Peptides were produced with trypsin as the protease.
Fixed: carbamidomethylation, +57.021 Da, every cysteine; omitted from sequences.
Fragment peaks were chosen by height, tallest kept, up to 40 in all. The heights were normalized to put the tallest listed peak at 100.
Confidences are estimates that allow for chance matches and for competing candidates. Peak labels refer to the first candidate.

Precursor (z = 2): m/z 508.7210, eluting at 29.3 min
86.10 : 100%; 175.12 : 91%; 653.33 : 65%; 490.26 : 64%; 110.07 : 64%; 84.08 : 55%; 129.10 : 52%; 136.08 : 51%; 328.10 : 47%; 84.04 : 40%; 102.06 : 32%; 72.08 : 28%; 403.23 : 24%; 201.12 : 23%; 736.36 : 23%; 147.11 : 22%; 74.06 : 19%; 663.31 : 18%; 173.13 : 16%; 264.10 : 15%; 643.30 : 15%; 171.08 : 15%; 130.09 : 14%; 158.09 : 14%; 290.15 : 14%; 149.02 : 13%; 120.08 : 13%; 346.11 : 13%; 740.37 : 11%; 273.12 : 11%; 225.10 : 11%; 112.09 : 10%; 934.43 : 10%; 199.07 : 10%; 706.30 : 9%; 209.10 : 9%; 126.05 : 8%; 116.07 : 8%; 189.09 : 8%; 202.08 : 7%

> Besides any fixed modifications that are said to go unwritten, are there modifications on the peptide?
Yes. Modification list: oxidation on M3.

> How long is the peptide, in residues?
Peptide length = 8 residues.

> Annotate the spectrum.
y1 at 175.12; y2 at 290.15; y3 at 403.23; y4 at 490.26; y5 at 653.33; y1-17 at 158.09; y2-17 at 273.12; y6-64 at 736.36; b2-18 at 199.07; b3-18 at 346.11; a1 at 102.06; a2 at 189.09; internal-SL-28 at 173.13; internal-SL at 201.12; imm(E-18) at 84.04; imm(L/I) at 86.10; imm(R-17) at 112.09; imm(Y) at 136.08

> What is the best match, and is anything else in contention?
ESM[Oxidation]YSLDR
Chance of being right: 0.99
Other candidates: none close

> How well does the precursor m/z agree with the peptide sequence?
The mass error is -0.6 ppm, as the calculated m/z is 508.7213.

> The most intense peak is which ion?
Identity of m/z 86.10: imm(L/I) - the immonium ion of leucine or isoleucine.

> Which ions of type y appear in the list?
y1, y2, y3, y4 and y5.

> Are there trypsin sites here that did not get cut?
There are none.